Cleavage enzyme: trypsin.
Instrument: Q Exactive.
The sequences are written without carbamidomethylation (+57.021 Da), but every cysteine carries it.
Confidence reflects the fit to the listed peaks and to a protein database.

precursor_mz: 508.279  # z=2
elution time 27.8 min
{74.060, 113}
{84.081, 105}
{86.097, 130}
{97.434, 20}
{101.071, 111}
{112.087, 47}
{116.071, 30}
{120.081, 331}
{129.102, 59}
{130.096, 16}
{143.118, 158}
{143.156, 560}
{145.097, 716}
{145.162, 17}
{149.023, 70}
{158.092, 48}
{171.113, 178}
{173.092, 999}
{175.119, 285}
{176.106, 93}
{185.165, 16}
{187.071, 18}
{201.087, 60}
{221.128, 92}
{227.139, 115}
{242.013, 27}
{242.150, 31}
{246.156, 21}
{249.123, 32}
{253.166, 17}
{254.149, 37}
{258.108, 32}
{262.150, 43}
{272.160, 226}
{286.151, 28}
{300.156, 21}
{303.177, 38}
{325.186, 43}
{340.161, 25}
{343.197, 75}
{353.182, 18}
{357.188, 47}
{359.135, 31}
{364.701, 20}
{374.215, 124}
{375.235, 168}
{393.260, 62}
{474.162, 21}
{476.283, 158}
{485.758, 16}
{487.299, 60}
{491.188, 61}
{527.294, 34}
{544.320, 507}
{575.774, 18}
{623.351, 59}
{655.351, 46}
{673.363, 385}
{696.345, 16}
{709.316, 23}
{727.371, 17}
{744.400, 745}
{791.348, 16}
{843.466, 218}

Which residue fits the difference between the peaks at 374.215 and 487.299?
The spacing comes out at 113.084. That corresponds to leucine or isoleucine (L/I), residue mass 113.084.

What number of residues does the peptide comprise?
10 amino acid residues.

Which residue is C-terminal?
It is arginine (R).

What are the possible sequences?
TAVAEGLAQR, almost certain

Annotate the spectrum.
175.119 = y1, 303.177 = y2, 374.215 = y3, 487.299 = y4, 544.320 = y5, 673.363 = y6, 744.400 = y7, 843.466 = y8, 173.092 = b2, 272.160 = b3, 343.197 = b4, 158.092 = y1-NH3, 286.151 = y2-NH3, 357.188 = y3-NH3, 527.294 = y5-NH3, 655.351 = y6-H2O, 727.371 = y7-NH3, 254.149 = b3-H2O, 325.186 = b4-H2O, 74.060 = a1, 145.097 = a2, 143.118 = internal-AV-CO, 171.113 = internal-AV, 187.071 = internal-EG, 201.087 = internal-AE, 242.150 = internal-AVA, 258.108 = internal-AEG, 300.156 = internal-VAE, 86.097 = immonium L/I, 101.071 = immonium Q, 112.087 = immonium R-NH3